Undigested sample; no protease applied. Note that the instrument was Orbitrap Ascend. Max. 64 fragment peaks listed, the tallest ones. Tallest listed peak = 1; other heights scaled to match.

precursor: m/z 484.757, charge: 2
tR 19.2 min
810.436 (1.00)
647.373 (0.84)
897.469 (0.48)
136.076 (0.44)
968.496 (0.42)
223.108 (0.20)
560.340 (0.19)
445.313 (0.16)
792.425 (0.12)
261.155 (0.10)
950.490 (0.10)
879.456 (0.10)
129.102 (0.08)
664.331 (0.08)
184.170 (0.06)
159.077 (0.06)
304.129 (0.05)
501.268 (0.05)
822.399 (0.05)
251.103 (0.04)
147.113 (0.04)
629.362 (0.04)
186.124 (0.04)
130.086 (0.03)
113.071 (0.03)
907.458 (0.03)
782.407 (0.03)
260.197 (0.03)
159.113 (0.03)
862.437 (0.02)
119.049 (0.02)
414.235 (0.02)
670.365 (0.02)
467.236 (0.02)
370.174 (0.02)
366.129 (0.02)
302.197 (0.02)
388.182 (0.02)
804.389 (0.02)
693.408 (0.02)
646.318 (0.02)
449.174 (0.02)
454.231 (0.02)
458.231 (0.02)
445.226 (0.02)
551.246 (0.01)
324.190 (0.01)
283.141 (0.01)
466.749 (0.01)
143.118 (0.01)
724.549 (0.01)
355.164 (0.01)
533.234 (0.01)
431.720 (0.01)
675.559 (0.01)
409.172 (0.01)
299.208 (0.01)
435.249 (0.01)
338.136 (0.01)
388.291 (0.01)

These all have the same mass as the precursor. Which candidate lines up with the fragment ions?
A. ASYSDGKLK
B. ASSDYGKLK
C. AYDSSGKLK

ASYSDGKLK, labeled A.

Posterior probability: 99%
Matched peaks: 147.113: y1, 260.197: y2, 388.291: y3, 445.313: y4, 560.340: y5, 647.373: y6, 324.190: y6^2, 810.436: y7, 897.469: y8, 159.077: b2, 409.172: b4, 355.164: b7^2, 822.399: b8, 129.102: y1-H2O, 130.086: y1-NH3, 629.362: y6-H2O, 792.425: y7-H2O, 879.456: y8-H2O, 304.129: b3-H2O, 804.389: b8-H2O, 186.124: internal GK, 223.108: internal SY-CO, 251.103: internal SY, 299.208: internal GKL, 338.136: internal SYS, 366.129: internal YSD, 388.182: internal SDGK, 414.235: internal DGKL, 136.076: Imm-Y